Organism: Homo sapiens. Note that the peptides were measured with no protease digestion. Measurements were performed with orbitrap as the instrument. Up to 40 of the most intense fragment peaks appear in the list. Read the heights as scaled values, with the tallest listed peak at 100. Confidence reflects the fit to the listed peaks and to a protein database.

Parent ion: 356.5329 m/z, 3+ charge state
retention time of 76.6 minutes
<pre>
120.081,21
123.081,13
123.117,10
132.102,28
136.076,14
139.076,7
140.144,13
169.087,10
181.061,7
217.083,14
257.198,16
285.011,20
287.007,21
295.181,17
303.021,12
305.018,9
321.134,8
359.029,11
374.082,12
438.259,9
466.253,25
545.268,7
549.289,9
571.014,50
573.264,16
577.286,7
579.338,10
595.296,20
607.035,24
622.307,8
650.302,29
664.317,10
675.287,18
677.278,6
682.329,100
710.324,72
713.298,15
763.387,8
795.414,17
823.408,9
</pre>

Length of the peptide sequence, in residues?
A total of 9 residues.

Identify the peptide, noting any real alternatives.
{"DETRAHLLL": "95%"}

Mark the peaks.
132.10 is y1, 217.08 is a2, 545.27 is a5, 573.26 is b5, 682.33 is a6, 710.32 is b6, 795.41 is a7, 823.41 is b7

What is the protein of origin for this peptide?
Adenosine deaminase 2 (ADA2, Q9NZK5), residues 31 to 39.

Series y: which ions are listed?
y1.